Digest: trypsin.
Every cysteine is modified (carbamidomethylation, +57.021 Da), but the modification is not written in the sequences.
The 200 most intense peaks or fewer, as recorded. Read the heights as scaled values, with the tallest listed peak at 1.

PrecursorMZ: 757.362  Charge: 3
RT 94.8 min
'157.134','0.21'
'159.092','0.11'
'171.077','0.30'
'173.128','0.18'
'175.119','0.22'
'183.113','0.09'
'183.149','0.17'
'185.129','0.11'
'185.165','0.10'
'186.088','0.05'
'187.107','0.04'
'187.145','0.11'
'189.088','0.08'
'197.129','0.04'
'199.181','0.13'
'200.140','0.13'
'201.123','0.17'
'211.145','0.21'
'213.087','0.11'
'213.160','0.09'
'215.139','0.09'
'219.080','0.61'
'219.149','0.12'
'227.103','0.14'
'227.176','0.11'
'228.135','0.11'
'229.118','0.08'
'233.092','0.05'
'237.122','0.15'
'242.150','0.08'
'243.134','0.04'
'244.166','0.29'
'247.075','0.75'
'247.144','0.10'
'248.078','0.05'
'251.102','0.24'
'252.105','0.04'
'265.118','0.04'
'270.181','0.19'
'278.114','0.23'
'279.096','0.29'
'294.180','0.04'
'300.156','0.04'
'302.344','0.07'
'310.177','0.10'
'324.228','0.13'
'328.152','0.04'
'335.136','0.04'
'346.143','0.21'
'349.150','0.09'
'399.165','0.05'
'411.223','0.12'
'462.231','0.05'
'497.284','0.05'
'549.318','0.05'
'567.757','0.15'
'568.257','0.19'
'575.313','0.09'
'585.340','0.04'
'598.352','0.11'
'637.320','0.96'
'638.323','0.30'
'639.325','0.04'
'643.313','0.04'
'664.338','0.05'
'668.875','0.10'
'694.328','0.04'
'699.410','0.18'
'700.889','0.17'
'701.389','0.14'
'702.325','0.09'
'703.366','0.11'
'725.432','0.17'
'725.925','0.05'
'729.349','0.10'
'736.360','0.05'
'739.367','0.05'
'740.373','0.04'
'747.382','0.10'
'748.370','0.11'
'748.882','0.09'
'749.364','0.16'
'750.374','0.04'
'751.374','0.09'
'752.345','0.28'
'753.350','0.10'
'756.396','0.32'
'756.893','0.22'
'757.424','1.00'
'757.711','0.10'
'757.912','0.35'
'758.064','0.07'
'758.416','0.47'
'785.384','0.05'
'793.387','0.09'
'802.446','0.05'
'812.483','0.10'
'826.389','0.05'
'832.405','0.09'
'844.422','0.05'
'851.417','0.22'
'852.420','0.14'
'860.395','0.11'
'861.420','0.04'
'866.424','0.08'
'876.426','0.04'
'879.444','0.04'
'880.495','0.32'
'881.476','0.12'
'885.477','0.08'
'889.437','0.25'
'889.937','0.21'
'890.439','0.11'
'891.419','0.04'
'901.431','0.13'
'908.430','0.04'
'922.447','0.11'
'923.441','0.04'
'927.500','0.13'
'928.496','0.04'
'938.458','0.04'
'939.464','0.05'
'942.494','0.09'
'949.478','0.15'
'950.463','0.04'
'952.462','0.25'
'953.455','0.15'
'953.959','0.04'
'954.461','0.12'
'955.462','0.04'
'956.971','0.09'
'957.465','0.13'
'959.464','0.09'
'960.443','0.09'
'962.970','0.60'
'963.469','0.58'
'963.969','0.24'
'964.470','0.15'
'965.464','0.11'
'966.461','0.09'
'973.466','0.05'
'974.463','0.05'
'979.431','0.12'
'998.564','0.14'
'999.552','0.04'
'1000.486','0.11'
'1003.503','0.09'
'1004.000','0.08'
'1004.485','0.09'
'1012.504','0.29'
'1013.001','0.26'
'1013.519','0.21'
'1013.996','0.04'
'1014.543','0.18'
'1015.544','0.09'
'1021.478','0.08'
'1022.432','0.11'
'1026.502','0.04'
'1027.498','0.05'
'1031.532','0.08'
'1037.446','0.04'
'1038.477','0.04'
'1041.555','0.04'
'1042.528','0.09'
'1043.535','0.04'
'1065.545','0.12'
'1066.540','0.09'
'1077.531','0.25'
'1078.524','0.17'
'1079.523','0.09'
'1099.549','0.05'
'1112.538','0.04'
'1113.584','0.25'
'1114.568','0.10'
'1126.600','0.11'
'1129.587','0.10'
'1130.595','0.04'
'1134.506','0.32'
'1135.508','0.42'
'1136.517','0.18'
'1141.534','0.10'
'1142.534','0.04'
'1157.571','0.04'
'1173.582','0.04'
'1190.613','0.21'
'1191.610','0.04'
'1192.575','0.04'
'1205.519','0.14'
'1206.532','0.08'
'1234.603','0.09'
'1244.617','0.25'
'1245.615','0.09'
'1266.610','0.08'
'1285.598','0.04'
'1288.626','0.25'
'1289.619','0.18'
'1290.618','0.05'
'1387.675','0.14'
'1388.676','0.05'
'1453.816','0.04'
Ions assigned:
  310.177 y2+ +YK
  411.223 y3+ +T
  637.320 y5+ +PE
  752.345 y6+ +D
  851.417 y7+ +V
  952.462 y8+ +T
  1065.545 y9+ +L
  832.405 y14++
  889.437 y15++ +N
  962.970 y16++ +F
  1012.504 y17++ +V
  247.075 b2+ +DM
  346.143 b3+ +V
  979.431 b8+
  1205.519 b10+ +PE
  1003.503 y17-H2O++
  219.080 a2+
  328.152 internal-TPE
  248.078 b2+ M+1
  638.323 y5+ M+1
  639.325 y5+ M+2
  753.350 y6+ M+1
  852.420 y7+ M+1
  889.937 y15++ M+1
  890.439 y15++ M+2
  963.469 y16++ M+1
  963.969 y16++ M+2
  964.470 y16++ M+3
  1004.000 y17-H2O++ M+1
  1013.001 y17++ M+1
  1066.540 y9+ M+1
  1206.532 b10+ M+1
Top candidate: DMVFNDRTPELTVDPETYK
How sure: 99%
Alternatives: none
Modified residues: none; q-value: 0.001; Order taken from the database: D1-M2, D6-T8, P9-E10, P15-E16, Y18-K19
Probably co-isolated: VGIMDADITGPSIPK, 2+, precursor 757.40. Ions: y2+ 244.166, b3+ 270.181, y6+ 598.352, y8+ 812.483, b10+ 973.466, y11+ 1113.584, y12+ 1244.617